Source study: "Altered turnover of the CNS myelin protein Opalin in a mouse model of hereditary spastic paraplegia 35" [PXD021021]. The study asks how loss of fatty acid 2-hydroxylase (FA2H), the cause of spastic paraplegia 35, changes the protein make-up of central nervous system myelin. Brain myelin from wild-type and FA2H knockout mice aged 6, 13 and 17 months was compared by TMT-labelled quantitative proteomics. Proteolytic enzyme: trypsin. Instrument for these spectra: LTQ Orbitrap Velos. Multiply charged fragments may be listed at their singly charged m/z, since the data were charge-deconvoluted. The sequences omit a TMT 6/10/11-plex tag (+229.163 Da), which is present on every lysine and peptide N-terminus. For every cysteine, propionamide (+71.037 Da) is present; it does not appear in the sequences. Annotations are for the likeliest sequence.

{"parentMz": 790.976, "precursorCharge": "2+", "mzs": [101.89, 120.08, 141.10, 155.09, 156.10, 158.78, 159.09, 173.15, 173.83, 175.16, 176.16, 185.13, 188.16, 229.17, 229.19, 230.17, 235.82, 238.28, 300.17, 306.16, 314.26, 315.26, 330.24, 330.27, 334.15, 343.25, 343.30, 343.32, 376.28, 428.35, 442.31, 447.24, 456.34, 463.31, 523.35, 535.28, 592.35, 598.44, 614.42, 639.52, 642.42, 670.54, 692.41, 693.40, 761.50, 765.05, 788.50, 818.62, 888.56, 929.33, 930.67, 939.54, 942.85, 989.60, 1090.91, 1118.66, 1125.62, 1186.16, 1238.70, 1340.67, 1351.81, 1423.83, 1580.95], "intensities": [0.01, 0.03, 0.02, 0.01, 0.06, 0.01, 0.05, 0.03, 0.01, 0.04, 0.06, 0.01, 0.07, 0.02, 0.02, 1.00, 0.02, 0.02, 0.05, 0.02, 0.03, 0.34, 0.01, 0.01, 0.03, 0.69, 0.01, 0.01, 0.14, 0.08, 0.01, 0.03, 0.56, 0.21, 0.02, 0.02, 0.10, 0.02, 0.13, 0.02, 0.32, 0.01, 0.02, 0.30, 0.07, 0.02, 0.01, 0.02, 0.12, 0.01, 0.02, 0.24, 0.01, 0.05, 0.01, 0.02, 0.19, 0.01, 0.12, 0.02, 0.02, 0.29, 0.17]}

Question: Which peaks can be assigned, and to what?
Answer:
  230.17 whole tag
  343.25 b1
  456.34 b2
  315.26 a1
  642.42 b3
  693.40 y4
  939.54 y6
  463.31 y2
  1125.62 y7
  1580.95 precursor
  376.28 y1
  614.42 a3
  888.56 b5
  1238.70 y8
  592.35 y3
  428.35 a2
  989.60 b6
  159.09 W immonium
  300.17 int LW
  447.24 int LWF
  120.08 F immonium
  334.15 int WF
  306.16 int WF-CO
  1118.66 b7

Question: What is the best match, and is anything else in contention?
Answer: {"LLWFVTESK": 0.99}

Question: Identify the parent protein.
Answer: Disco interacting protein 2 homolog C (Dip2c, E9PWR4), residues 466 to 474.

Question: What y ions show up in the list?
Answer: y1, y2, y3, y4, y6, y7 and y8.

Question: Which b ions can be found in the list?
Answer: b1, b2, b3, b5, b6 and b7.

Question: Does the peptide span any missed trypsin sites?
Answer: No site was missed.